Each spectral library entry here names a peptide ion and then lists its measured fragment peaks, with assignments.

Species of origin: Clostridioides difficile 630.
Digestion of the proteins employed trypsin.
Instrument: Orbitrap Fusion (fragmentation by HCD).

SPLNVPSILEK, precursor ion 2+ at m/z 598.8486
147.113 11 y1+
157.097 36 a2+
159.091 10
167.081 3 b2-H2O+
169.133 2 int. VP-CO
173.431 12
173.450 6
173.891 1
175.144 4
183.149 15 int. PL-CO
185.092 41 b2+
185.111 1
185.166 2
186.124 4 int. NV-CO
187.087 1
191.322 1
197.128 3 int. VP
200.139 2 int. LN-CO
201.125 1 int. SI
211.144 9 int. PL
214.119 3 int. NV
216.114 2
228.135 9 int. LN
240.134 3
243.133 2 int. LE
244.106 2
252.172 2
258.144 9 y2-H2O+
270.178 2 a3+
276.156 9 y2+
276.192 3
280.165 26 b3-H2O+
282.108 3
282.180 2
298.176 31 b3+
308.658 3
314.207 2 int. SIL
325.187 19 int. PLN
327.201 3 int. LNV
343.705 2 y6++
367.197 6
383.266 6
384.225 3 a4+
389.239 17 y3+
390.238 5
393.253 2
395.192 8 b4-NH3+
395.246 1
396.260 4
409.207 1
411.258 12 int. PSIL
412.217 26 b4+
424.254 6 int. PLNV
427.216 2
447.257 22
466.269 4
476.254 3
483.292 7 a5+
493.278 3 b5-H2O+
494.260 7 b5-NH3+
502.323 6 y4+
511.287 15 b5+
512.302 6
522.293 3
525.306 1
540.304 13 int. PSILE
546.821 3 y10-NH3++
555.332 5 y10++
558.311 3
589.355 5 y5+
590.347 3
624.376 3
633.336 7
639.375 2
645.340 2
668.401 5 y6-H2O+
686.267 2
686.409 100 y6+
690.357 11
695.373 2 b7+
737.452 2
774.262 3
777.387 16
785.479 20 y7+
791.435 1 b8-NH3+
795.461 2
808.455 3 b8+
866.503 1
882.502 3
887.336 2
890.464 2
899.518 31 y8+
995.573 2 y9-NH3+
1012.603 20 y9+
1023.589 2
1025.824 2
Assignment confidence: 0.99

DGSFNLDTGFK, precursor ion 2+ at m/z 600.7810
145.061 7 a2+
147.113 9 y1+
171.162 4
173.056 14 b2+
173.423 14
173.437 100
173.454 17
173.476 6
173.500 4
189.484 4
207.113 11
214.083 5
232.094 7 a3+
242.078 10 b3-H2O+
243.874 4
245.513 5
260.088 6 b3+
262.121 6 int. FN
351.205 11 y3+
361.153 5
452.249 24 y4+
457.583 5
513.573 5
531.403 4
567.282 13 y5+
680.362 8 y6+
777.378 8 y7-NH3+
794.400 22 y7+
805.370 5
810.544 5
941.485 12 y8+
Assignment confidence: 0.99